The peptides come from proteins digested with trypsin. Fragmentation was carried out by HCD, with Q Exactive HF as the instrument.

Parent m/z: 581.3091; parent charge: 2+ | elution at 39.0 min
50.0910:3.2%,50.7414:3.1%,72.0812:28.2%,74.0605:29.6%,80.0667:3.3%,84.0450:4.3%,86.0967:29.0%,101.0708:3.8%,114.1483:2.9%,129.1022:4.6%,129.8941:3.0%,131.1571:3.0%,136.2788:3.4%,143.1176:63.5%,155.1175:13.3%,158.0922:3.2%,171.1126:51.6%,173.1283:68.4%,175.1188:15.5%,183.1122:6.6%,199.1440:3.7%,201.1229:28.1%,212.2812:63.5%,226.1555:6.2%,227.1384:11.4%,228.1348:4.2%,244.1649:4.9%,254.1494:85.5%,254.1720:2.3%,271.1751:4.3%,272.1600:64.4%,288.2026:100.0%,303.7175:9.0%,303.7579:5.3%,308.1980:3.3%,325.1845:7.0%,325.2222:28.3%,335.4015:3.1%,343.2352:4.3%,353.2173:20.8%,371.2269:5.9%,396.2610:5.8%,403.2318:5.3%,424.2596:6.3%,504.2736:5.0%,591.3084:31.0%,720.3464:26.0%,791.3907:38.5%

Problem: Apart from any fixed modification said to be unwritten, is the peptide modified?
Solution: No modifications to list.

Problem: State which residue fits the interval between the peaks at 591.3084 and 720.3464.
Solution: gap=129.0380; residue=glutamate (E); residue mass=129.0426

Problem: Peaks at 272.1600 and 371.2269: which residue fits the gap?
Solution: The difference is 99.0669, which corresponds to valine (V), residue mass 99.0684.

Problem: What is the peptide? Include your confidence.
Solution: GLTVAESTDLR
ID confidence: firm
Other candidates: none close

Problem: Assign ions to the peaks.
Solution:
- immonium V, 72.08
- immonium T, 74.06
- immonium E-18, 84.05
- immonium L/I, 86.10
- a2, 143.12
- y1-17, 158.09
- b2, 171.11
- int(TV-28), 173.13
- y1, 175.12
- int(TV-18), 183.11
- int(TV), 201.12
- a3, 244.16
- b3-18, 254.15
- y2-17, 271.18
- b3, 272.16
- y2, 288.20
- a4, 343.24
- b4-18, 353.22
- b4, 371.23
- y3, 403.23
- b5-18, 424.26
- y4, 504.27
- y5, 591.31
- y6, 720.35
- y7, 791.39